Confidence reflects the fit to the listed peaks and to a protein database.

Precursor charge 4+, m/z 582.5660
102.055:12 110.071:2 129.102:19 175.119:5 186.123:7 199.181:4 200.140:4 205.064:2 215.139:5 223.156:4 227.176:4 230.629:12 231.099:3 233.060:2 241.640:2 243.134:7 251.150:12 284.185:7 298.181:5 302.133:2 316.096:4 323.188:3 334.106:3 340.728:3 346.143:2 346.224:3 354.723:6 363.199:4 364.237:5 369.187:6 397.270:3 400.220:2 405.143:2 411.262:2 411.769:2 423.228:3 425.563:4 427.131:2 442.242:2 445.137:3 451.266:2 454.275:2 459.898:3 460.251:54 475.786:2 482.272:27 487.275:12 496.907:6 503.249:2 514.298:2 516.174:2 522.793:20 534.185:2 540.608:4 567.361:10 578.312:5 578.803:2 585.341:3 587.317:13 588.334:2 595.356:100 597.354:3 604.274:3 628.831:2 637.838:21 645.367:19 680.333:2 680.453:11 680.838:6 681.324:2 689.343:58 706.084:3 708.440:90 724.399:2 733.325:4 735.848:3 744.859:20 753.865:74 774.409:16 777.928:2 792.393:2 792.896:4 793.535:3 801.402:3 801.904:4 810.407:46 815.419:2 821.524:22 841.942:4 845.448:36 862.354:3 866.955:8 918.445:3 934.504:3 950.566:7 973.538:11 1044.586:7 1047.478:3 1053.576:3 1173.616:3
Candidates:
  PRDIIILECTEAKAEGKPTSR (almost certain, 99%)
Molecular formula: C99H171N29O33S
Calculated monoisotopic mass: 2326.2315 Da
Precursor error: +1.5 ppm
Intensity explained: 84%
Cleavages seen: 16 of 20
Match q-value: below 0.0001
Observed mass: 2326.235 Da
Residues whose order the peaks leave open: P1-D3, G16-K17, T19-S20
Fragment annotation: 175.119 -> y1, 363.199 -> y3, 460.251 -> y4, 230.629 -> y4^2+, 645.367 -> y6, 323.188 -> y6^2+, 774.409 -> y7, 845.448 -> y8, 423.228 -> y8^2+, 973.538 -> y9, 487.275 -> y9^2+, 1044.586 -> y10, 522.793 -> y10^2+, 1173.616 -> y11, 587.317 -> y11^2+, 637.838 -> y12^2+, 425.563 -> y12^3+, 689.343 -> y13^2+, 459.898 -> y13^3+, 753.865 -> y14^2+, 810.407 -> y15^2+, 540.608 -> y15^3+, 866.955 -> y16^2+, 369.187 -> b3, 482.272 -> b4, 241.640 -> b4^2+, 595.356 -> b5, 298.181 -> b5^2+, 708.440 -> b6, 354.723 -> b6^2+, 821.524 -> b7, 411.262 -> b7^2+, 950.566 -> b8, 475.786 -> b8^2+, 1053.576 -> b9, 841.942 -> b15^2+, 934.504 -> b17^2+, 442.242 -> y4-18, 578.803 -> y11-17^2+, 628.831 -> y12-18^2+, 680.333 -> y13-18^2+, 744.859 -> y14-18^2+, 801.402 -> y15-18^2+, 454.275 -> a4, 567.361 -> a5, 186.123 -> internal GK, 199.181 -> internal II-28, 200.140 -> internal AK, 205.064 -> internal CT, 215.139 -> internal LE-28, 227.176 -> internal II, 231.099 -> internal TE, 233.060 -> internal EC, 243.134 -> internal LE, 302.133 -> internal TEA, 316.096 -> internal ECT-18, 334.106 -> internal ECT, 346.143 -> internal LEC, 400.220 -> internal EAKA, 405.143 -> internal CTEA, 102.055 -> imm E, 801.904 -> y15-18^2+ isotope

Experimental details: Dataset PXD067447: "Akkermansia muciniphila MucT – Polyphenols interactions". Sample from Akkermansia muciniphila ATCC BAA-835. For digestion, trypsin was used. Spectra from Orbitrap Exploris 480, fragmentation method HCD.